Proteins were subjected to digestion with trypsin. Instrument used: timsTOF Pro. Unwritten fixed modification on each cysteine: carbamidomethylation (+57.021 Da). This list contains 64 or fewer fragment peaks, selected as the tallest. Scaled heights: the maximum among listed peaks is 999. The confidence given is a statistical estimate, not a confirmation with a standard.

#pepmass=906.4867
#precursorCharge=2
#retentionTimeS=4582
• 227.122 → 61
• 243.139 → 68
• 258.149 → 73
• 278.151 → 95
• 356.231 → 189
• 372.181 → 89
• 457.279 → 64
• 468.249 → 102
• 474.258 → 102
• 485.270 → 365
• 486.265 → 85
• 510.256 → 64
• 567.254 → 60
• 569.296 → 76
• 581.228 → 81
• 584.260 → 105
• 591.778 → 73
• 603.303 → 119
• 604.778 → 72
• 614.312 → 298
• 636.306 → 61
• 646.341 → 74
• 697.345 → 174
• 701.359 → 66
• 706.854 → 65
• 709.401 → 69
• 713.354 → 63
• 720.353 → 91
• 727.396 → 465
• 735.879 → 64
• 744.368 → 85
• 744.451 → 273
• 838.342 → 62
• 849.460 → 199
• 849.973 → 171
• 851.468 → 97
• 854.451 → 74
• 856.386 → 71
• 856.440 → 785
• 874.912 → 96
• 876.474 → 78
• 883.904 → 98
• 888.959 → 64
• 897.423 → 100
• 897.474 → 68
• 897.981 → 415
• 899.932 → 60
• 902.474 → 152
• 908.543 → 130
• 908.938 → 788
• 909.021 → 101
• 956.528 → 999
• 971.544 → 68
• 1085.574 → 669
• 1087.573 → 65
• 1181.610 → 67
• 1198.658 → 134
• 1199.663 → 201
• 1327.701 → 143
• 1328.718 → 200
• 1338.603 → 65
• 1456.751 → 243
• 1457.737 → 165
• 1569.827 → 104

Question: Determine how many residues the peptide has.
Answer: 15 residues.

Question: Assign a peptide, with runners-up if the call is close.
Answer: NKLEELEPDIEEILK (confident, 99%)

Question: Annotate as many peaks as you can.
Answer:
y8 956.528
b7 856.440
y9 1085.574
b6 727.396
precursor-NH3^2+ 897.981
b4 485.270
b5 614.312
y6 744.451
y12 1456.751
y14^2+ 849.460
b3 356.231
int PDIEEI 697.345
y11 1327.701
y10 1198.658
int PDIEE 584.260
y13 1569.827
b4-NH3 468.249
b12^2+ 720.353
b6-H2O 709.401
precursor-H2O^2+ 897.474
b10 1181.610
a4 457.279